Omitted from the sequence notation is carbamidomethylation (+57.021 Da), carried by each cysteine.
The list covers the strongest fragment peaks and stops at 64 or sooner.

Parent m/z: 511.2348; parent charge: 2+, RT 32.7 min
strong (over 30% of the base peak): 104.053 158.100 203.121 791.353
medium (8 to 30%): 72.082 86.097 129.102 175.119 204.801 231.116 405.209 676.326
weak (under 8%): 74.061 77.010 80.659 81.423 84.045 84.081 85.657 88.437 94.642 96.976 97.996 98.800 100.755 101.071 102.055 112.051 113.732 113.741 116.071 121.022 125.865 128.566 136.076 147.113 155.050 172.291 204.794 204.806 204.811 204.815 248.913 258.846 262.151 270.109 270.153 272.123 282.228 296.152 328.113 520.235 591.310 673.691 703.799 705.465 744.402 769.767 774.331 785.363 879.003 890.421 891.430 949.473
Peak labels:
mz,ion
72.082,immonium V
74.061,immonium T
84.045,immonium E-H2O
102.055,immonium E
104.053,immonium M
175.119,y1
203.121,a2
231.116,b2
272.123,int. VDG
405.209,y3
520.235,y4
676.326,y6
774.331,y7-NH3
791.353,y7
890.421,y8
Peptide matches:
1) MVDGVDTER	confident, 99%
Mods: none
Formula: C40H68N12O17S
Theoretical neutral mass: 1020.4546 Da
Explained intensity: 61%
Backbone bonds with an ion: 6 of 8
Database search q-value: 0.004
Precursor neutral mass: 1020.455 Da
Cleavage: one end was not made by the enzyme

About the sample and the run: Digestion protease: trypsin. Mass spectrometer: Q Exactive.